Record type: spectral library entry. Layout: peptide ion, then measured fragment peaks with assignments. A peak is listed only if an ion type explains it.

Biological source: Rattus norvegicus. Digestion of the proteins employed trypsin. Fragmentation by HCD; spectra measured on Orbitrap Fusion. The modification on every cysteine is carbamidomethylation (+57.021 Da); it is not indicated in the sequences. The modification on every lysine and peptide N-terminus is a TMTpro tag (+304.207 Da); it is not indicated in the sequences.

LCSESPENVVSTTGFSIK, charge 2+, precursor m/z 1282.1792
Mz 120.081 Int 77 [imm. F]
Mz 227.102 Int 105 [int PE]
Mz 305.214 Int 330 [cleaved tag]
Mz 341.145 Int 128 [int PEN]
Mz 390.303 Int 245 [a1]
Mz 418.298 Int 687 [b1]
Mz 440.214 Int 119 [int PENV]
Mz 451.320 Int 1000 [y1]
Mz 550.335 Int 52 [a2]
Mz 564.404 Int 262 [y2]
Mz 578.329 Int 251 [b2]
Mz 637.365 Int 80 [a3]
Mz 651.436 Int 399 [y3]
Mz 665.359 Int 141 [b3]
Mz 766.408 Int 155 [a4]
Mz 794.403 Int 461 [b4]
Mz 798.502 Int 96 [y4]
Mz 853.439 Int 152 [a5]
Mz 855.524 Int 170 [y5]
Mz 863.423 Int 67 [b5-H2O]
Mz 881.436 Int 600 [b5]
Mz 956.571 Int 69 [y6]
Mz 1057.623 Int 60 [y7]
Mz 1144.651 Int 195 [y8]
Mz 1221.571 Int 245 [b8]
Mz 1243.717 Int 55 [y9]
Mz 1320.641 Int 216 [b9]
Mz 1419.710 Int 104 [b10]
Mz 1456.826 Int 72 [y11]
Confidence: 0.99

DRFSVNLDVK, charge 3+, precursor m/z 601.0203
Mz 120.081 Int 177 [imm. F]
Mz 288.675 Int 65 [b2(2+)]
Mz 305.214 Int 332 [cleaved tag]
Mz 343.161 Int 50 [int NLD]
Mz 397.212 Int 53 [b4-NH3(2+)]
Mz 420.242 Int 140 [b1]
Mz 451.320 Int 1000 [y1]
Mz 512.280 Int 184 [b6(2+)]
Mz 550.388 Int 433 [y2]
Mz 559.316 Int 85 [b2-NH3]
Mz 626.336 Int 821 [b8(2+)]
Mz 665.415 Int 206 [y3]
Mz 675.871 Int 62 [b9(2+)]
Mz 691.410 Int 76 [y9(2+)]
Mz 706.384 Int 92 [b3-NH3]
Mz 778.500 Int 57 [y4]
Mz 793.416 Int 128 [b4-NH3]
Mz 892.540 Int 51 [y5]
Mz 1006.526 Int 85 [b6-NH3]
Mz 1023.553 Int 77 [b6]
Mz 1234.638 Int 61 [b8-NH3]
Mz 1251.665 Int 435 [b8]
Mz 1350.736 Int 55 [b9]
Confidence: 0.99